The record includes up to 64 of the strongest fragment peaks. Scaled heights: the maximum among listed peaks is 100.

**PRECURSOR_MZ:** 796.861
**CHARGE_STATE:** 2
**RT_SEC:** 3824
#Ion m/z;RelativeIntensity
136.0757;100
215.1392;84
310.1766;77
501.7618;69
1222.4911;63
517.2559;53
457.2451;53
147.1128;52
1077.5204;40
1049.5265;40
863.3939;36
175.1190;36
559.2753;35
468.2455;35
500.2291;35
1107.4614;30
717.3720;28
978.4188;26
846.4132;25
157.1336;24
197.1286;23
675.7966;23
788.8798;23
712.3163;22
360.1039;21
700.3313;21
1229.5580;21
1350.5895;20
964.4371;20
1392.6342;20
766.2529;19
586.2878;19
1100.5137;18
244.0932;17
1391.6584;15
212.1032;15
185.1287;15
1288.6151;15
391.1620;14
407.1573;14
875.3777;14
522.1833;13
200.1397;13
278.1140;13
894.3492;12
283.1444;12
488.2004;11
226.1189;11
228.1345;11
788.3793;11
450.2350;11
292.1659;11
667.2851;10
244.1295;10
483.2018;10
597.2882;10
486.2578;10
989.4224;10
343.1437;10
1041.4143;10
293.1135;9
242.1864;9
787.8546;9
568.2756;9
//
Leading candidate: ELKDEDYNEFYK (99%)
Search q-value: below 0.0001
Protein match: Chaperone protein HtpG (htpG, D5R9X6)
Protein positions: 235-246
Peak identities:
136.0757: immonium Y
215.1392: a2
310.1766: y2
1222.4911: y9
457.2451: y3
147.1128: y1
863.3939: y6
468.2455: b4-H2O
1107.4614: y8
978.4188: y7
675.7966: y10++
712.3163: b6-H2O
360.1039: DED internal
700.3313: y5
1350.5895: y10
586.2878: y4
244.0932: NE internal
391.1620: NEF internal
407.1573: YNE internal
875.3777: b7-H2O
522.1833: EDYN internal
278.1140: YN internal
488.2004: KDED internal
292.1659: y2-H2O
667.2851: y10-NH3++
244.1295: KD internal
597.2882: b5-H2O
486.2578: b4
989.4224: b8-H2O
242.1864: LK internal
787.8546: prec-H2O++
568.2756: y4-H2O
Likely also present: ALYEDRESIPNMR (2+, m/z 797.39): y1 175.1190, b2 185.1287, y4 517.2559, y6 717.3720, y7 846.4132, b8 964.4371, b9 1077.5204, b11 1288.6151

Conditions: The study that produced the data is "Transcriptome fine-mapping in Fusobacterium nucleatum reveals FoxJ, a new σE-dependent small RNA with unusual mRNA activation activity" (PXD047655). The sample material stems from Fusobacterium nucleatum subsp. nucleatum ATCC 23726. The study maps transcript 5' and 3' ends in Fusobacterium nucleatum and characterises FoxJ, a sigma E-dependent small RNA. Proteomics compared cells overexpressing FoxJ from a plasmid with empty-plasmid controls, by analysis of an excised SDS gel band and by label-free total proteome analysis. Conditions of this sample: strain: ATCC 23726; material: cells; genome: NZ_CP028109.1. Enzyme used for proteolysis: trypsin. Instrument = Orbitrap Fusion; fragmentation = HCD.